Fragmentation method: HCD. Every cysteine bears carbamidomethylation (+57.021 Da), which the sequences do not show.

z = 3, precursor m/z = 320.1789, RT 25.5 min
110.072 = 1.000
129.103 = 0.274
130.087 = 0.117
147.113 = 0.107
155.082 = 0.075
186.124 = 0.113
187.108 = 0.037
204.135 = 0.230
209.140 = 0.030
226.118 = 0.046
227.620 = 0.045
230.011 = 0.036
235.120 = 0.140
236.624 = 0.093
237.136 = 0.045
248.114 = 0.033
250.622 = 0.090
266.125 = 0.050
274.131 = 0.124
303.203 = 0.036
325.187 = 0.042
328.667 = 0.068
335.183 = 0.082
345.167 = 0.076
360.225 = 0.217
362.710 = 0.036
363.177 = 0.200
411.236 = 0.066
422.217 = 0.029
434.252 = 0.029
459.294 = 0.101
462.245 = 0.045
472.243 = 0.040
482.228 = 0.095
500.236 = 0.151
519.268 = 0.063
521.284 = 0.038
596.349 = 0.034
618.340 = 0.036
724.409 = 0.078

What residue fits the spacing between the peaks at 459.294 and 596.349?
Spacing 137.055 -> histidine (H), residue mass 137.059.

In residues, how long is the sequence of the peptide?
A total of 10 residues.

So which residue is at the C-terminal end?
K (lysine).

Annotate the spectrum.
147.113 = y1+; 204.135 = y2+; 303.203 = y3+; 360.225 = y4+; 459.294 = y5+; 596.349 = y6+; 724.409 = y8+; 362.710 = y8++; 411.236 = y9++; 235.120 = b2+; 363.177 = b4+; 500.236 = b5+; 250.622 = b5++; 328.667 = b7++; 129.103 = y1-H2O+; 130.087 = y1-NH3+; 186.124 = y2-H2O+; 187.108 = y2-NH3+; 274.131 = b3-H2O+; 345.167 = b4-H2O+; 482.228 = b5-H2O+; 335.183 = a4+; 472.243 = a5+; 155.082 = PG internal; 209.140 = HV-CO internal; 226.118 = PGA internal; 237.136 = HV internal; 266.125 = GAH internal; 462.245 = PGAHV internal; 519.268 = PGAHVG internal; 110.072 = imm. H

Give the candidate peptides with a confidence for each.
HPGAHVGVGK [confident]

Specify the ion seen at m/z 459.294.
It is y5+ at m/z 459.294: the last 5 residues (VGVGK), charge 1+.